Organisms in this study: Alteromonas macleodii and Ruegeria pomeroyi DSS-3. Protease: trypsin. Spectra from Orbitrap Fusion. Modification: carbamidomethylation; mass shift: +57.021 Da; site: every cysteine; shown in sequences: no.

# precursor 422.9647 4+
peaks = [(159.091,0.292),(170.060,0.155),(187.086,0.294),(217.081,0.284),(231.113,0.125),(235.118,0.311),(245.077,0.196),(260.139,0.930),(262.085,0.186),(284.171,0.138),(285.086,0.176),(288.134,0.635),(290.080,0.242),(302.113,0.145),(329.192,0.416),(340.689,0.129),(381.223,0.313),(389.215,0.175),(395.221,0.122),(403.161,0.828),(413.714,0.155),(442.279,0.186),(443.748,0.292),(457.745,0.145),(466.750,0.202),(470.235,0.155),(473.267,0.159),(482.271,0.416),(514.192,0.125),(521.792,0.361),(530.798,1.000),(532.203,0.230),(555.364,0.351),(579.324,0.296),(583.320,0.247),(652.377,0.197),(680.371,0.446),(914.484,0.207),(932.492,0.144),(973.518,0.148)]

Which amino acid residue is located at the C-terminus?
It is lysine (K).

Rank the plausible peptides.
TWDEPPSERPLPHK
Reliability: 99%

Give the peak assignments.
159.091 -> W immonium, 217.081 -> internal SE, 235.118 -> internal PH, 245.077 -> internal DE, 260.139 -> a2, 284.171 -> y2, 288.134 -> b2, 302.113 -> internal WD, 381.223 -> y3, 403.161 -> b3, 470.235 -> internal PSER, 473.267 -> y8-18^2+, 482.271 -> y8^2+, 514.192 -> b4-18, 521.792 -> y9-18^2+, 530.798 -> y9^2+, 532.203 -> b4, 579.324 -> y10^2+, 680.371 -> internal PSERPL

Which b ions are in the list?
b2, b3 and b4.

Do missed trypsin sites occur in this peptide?
Count: 0.

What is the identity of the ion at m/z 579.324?
For m/z 579.324, the assignment is y10^2+: the last 10 residues (PPSERPLPHK), charge 2+.